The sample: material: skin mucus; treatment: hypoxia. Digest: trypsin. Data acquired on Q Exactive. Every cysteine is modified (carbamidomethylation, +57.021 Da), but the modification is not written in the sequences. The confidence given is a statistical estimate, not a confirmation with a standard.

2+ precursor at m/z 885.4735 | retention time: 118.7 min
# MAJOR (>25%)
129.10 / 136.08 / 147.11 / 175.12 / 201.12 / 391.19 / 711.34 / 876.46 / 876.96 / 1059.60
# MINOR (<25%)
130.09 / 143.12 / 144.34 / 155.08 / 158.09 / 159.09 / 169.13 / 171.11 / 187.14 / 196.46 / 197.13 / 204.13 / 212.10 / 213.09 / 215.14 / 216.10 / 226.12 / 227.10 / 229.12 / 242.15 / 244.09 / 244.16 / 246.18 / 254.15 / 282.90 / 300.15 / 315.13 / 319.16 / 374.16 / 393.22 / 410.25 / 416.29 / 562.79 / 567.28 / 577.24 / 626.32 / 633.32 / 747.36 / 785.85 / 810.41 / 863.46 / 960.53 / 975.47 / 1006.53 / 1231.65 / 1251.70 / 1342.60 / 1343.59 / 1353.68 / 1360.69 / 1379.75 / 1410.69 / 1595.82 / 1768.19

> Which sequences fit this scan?
GPVREGDVLTLLESER
ID confidence: confident

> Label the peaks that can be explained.
155.08 -> b2; 158.09 -> y1-NH3; 169.13 -> internal PV-CO; 175.12 -> y1; 187.14 -> internal LT-CO; 197.13 -> internal PV; 215.14 -> internal LT; 254.15 -> b3; 374.16 -> y3-NH3; 391.19 -> y3; 393.22 -> b4-NH3; 410.25 -> b4; 633.32 -> y5; 711.34 -> b7; 810.41 -> b8; 876.46 -> p-H2O^2+; 876.96 -> p-NH3^2+; 960.53 -> y8; 1006.53 -> b10-H2O; 1059.60 -> y9; 1231.65 -> y11; 1360.69 -> y12; 1379.75 -> b13; 1595.82 -> b15

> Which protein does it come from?
Small ribosomal subunit protein eS28 (RPS28, A0A671TY77), residues 48 to 63.

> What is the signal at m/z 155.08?
m/z 155.08 represents b2, namely the first 2 residues (GP), charge 1+.

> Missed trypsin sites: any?
After R4; 1 in total.

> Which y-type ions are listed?
y1, y3, y5, y8, y9, y11 and y12.